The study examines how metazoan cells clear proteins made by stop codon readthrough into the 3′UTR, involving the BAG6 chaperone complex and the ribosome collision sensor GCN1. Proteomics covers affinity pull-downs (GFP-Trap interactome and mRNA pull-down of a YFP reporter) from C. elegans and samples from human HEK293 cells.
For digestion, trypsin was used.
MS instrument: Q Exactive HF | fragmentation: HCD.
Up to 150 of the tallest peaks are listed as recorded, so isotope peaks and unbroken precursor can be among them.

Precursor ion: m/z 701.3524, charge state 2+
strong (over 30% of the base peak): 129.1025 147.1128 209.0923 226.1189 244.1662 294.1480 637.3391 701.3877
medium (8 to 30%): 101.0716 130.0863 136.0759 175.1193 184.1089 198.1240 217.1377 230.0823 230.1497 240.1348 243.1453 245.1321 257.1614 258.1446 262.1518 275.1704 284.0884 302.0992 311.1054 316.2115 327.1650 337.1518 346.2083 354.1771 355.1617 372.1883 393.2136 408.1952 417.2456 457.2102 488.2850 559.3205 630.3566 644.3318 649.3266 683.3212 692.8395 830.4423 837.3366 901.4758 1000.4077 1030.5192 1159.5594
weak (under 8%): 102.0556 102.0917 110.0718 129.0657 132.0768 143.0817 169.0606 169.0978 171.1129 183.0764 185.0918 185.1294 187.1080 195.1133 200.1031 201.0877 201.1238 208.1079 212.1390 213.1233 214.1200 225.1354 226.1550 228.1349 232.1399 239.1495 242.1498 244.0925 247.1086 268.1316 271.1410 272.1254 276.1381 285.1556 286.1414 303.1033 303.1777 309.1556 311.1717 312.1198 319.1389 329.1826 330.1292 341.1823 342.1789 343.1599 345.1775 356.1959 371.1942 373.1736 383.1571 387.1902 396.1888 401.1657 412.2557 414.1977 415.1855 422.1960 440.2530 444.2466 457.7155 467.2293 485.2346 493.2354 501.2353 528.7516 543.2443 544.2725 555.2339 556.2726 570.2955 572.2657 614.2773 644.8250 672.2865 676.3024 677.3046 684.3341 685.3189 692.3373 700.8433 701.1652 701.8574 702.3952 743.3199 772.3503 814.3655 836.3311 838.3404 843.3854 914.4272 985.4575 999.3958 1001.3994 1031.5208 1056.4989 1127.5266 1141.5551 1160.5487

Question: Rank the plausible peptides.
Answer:
#1 NKEEAEAAAAAAQK | 0.99

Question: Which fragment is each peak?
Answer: 129.1025 -> y1-H2O, 226.1189 -> b2-NH3, 147.1128 -> y1, 1159.5594 -> y12, 243.1453 -> b2, 372.1883 -> b3, 258.1446 -> y2-NH3, 346.2083 -> y3, 901.4758 -> y10, 1030.5192 -> y11, 355.1617 -> b3-NH3, 417.2456 -> y4, 630.3566 -> y7, 830.4423 -> y9, 488.2850 -> y5, 130.0863 -> y1-NH3, 275.1704 -> y2, 354.1771 -> b3-H2O, 559.3205 -> y6, 101.0716 -> Imm-Q, 644.3318 -> y13(2+), 257.1614 -> y2-H2O, 692.8395 -> parent-NH3(2+), 225.1354 -> b2-H2O, 102.0556 -> Imm-E, 501.2353 -> b4, 772.3503 -> b7, 1141.5551 -> y12-H2O, 422.1960 -> b8(2+), 214.1200 -> int(AAA), 572.2657 -> b5, 285.1556 -> int(AAAA), 272.1254 -> int(AEA), 330.1292 -> int(EEA), 985.4575 -> b10, 1031.5208 -> y11 13C, 914.4272 -> b9, 343.1599 -> int(AEAA), 329.1826 -> y3-NH3, 493.2354 -> b10(2+), 843.3854 -> b8, 1056.4989 -> b11, 401.1657 -> int(EAEA), 1127.5266 -> b12, 342.1789 -> int(AAAQ), 528.7516 -> b11(2+), 312.1198 -> int(EEA-H2O), 271.1410 -> int(AAQ), 544.2725 -> a5, 387.1902 -> int(KEE)